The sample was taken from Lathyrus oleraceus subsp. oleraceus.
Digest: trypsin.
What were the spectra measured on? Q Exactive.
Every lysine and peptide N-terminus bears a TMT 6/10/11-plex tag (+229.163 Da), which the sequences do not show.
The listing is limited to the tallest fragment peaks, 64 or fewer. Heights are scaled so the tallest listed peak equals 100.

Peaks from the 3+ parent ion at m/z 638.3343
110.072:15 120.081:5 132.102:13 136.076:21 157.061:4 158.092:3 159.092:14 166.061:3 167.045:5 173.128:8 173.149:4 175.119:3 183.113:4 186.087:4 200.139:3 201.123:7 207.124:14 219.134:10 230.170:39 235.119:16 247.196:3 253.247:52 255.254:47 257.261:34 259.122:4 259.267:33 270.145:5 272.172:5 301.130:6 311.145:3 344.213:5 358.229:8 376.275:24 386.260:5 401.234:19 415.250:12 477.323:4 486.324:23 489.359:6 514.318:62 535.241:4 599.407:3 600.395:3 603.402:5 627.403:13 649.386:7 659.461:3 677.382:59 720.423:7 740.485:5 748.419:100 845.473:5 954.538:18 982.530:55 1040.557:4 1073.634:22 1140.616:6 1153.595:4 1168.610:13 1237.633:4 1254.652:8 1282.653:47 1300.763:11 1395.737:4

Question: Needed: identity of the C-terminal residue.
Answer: Leucine or isoleucine, written L/I.

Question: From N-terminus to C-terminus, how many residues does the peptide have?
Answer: It contains 15 residues.

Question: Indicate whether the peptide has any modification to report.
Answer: Nope.

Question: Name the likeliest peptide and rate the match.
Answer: NGIYAPHWNINANSL
Posterior probability: 99%

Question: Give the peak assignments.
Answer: 110.072 (imm(H)), 132.102 (y1), 136.076 (imm(Y)), 158.092 (internal NA-CO), 159.092 (imm(W)), 186.087 (internal NA), 201.123 (y2-H2O), 207.124 (internal PH-CO), 219.134 (y2), 230.170 (tag ion), 235.119 (internal PH), 301.130 (internal WN), 344.213 (b1), 401.234 (b2), 486.324 (a3), 514.318 (b3), 535.241 (internal PHWN), 649.386 (a4), 677.382 (b4), 720.423 (a5), 748.419 (b5), 845.473 (b6), 954.538 (a7), 982.530 (b7), 1140.616 (a8), 1168.610 (b8), 1254.652 (a9), 1282.653 (b9), 1395.737 (b10)

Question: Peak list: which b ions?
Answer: b1, b2, b3, b4, b5, b6, b7, b8, b9 and b10.

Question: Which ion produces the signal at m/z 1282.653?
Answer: Peak m/z 1282.653 -> b9: the first 9 residues (NGIYAPHWN), charge 1+.

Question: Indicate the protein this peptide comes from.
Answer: Legumin B (LEGB, P14594, Pisum sativum), residues 218 to 232 (shared; other genes: 7).